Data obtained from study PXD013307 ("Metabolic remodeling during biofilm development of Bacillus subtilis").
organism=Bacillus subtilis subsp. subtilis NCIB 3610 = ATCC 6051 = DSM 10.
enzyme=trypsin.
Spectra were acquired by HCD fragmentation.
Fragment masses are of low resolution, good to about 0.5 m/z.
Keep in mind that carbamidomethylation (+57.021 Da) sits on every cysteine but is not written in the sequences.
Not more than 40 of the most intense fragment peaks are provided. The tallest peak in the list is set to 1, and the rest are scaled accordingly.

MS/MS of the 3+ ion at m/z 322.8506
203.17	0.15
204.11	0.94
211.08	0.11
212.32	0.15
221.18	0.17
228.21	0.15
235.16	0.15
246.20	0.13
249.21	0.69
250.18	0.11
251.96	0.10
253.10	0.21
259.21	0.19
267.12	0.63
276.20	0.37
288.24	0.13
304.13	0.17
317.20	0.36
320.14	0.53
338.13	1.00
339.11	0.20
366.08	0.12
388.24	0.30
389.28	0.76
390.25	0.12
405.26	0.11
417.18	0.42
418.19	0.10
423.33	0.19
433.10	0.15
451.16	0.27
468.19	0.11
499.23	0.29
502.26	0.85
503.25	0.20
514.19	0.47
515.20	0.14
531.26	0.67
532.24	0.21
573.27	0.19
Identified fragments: 204.11 -> y2 +GK; 317.20 -> y3 +L; 388.24 -> y4 +A; 267.12 -> b2 +EH; 338.13 -> b3 +A; 451.16 -> b4 +L; 320.14 -> b3-H2O
Call: EHALQALGK
How sure: 0.99
Monoisotopic mass: 965.5294 Da
Error: +0.6 ppm
Share of listed intensity explained: 33%
Order not fixed by the main ion series: E1-H2, G8-K9